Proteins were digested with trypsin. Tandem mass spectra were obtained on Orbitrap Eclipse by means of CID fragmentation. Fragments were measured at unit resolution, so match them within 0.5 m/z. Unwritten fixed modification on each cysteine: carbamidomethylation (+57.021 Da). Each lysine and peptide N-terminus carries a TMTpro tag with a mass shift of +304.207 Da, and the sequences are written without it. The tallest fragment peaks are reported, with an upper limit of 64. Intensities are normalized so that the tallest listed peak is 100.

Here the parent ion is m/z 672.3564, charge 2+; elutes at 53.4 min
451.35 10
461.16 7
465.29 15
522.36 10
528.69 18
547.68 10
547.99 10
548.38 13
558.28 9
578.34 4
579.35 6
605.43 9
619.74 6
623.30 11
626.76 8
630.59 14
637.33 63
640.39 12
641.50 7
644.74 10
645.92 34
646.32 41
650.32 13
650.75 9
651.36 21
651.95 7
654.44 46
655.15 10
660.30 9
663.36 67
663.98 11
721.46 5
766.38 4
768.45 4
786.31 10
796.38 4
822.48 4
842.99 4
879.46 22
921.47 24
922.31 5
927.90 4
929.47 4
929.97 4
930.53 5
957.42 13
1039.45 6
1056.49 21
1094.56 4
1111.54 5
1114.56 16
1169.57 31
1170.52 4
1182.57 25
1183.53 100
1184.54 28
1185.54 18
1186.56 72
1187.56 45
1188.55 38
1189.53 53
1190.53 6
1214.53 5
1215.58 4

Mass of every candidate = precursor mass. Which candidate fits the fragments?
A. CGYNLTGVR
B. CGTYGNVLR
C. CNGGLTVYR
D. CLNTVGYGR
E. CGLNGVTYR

CGTYGNVLR, option B. The number of matched b and y ions is 5 for A, 12 for B, 5 for C, 6 for D and 5 for E.

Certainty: near certain
Ion assignments: {"558.28": "y5", "721.46": "y6", "822.48": "y7", "879.46": "y8", "465.29": "b1", "522.36": "b2", "623.30": "b3", "786.31": "b4", "957.42": "b6", "1056.49": "b7", "1169.57": "b8", "605.43": "b3-H2O", "768.45": "b4-H2O", "1039.45": "b7-NH3", "929.47": "a6", "663.36": "precursor-H2O^2", "1170.52": "b8 13C"}